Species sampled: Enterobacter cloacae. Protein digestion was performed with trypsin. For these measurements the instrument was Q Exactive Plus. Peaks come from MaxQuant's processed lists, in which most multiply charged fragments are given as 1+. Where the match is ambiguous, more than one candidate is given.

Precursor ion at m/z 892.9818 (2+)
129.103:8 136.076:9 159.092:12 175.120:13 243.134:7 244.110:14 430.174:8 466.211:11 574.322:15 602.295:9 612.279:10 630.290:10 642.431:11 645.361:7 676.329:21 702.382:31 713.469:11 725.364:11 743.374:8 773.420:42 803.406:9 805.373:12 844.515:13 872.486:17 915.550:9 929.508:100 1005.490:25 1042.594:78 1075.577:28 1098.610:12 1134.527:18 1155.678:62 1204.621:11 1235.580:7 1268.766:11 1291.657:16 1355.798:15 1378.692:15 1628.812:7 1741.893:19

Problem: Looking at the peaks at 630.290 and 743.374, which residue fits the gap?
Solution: The gap is 113.084, which matches leucine or isoleucine (L/I), residue mass 113.084.

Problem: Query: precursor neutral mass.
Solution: Computed: 1783.949 Da. Method: (m/z − 1.00728) × 2.

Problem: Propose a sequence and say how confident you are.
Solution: GWGESIIIGVAGAGQEIK (secure)

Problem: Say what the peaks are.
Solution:
y1-H2O 129.103
imm W 159.092
int(EI) 243.134
b2 244.110
b4 430.174
y5 574.322
a6 602.295
b6-H2O 612.279
b6 630.290
y6 645.361
y7 702.382
b7-H2O 725.364
b7 743.374
y8 773.420
y9 872.486
y10 929.508
y11 1042.594
y12 1155.678
y13 1268.766
y14 1355.798

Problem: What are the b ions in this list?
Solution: b2, b4, b6 and b7.